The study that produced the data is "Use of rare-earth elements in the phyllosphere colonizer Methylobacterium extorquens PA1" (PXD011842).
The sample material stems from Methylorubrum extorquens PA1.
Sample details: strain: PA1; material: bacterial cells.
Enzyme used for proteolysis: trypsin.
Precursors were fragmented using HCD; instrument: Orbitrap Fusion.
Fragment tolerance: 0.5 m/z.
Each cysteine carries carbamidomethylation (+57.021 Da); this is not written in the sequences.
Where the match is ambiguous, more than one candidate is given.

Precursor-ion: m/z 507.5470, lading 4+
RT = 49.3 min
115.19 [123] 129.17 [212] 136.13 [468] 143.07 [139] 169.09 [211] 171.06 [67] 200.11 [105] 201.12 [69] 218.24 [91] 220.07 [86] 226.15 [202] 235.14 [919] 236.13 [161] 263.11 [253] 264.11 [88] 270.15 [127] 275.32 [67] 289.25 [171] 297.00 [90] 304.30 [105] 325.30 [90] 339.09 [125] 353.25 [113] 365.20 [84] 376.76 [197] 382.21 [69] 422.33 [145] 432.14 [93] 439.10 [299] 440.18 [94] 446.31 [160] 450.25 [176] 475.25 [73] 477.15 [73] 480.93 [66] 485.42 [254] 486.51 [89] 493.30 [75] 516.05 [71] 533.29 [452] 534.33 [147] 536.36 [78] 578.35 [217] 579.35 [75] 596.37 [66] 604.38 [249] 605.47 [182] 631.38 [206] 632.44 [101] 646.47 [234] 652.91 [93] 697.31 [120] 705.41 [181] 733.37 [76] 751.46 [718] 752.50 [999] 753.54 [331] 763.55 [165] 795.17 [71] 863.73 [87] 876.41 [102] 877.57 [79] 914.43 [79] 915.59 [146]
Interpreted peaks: 752.50 is y7+ | 533.29 is y10++ | 753.54 is y7+ 13C | 439.10 is b5+ | 485.42 is y4+ | 376.76 is y7++ | 143.07 is b2+ | 697.31 is y13++ | 440.18 is b5+ 13C | 486.51 is y4+ 13C | 536.36 is b6+ | 795.17 is y15++ | 275.32 is y2+
Possible identities:
1. AAAPQPVAQEALQPAVPIKK | 99%
Mods: none | Formula: C92H155N25O26 | Calculated monoisotopic mass: 2026.1575 Da | Matched intensity: 28% | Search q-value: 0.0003 | Protein: Transcriptional regulatory protein mucR (mucR, A0A2N9AZ28) | Position in protein: 60-79 | Protein's organism: Methylorubrum extorquens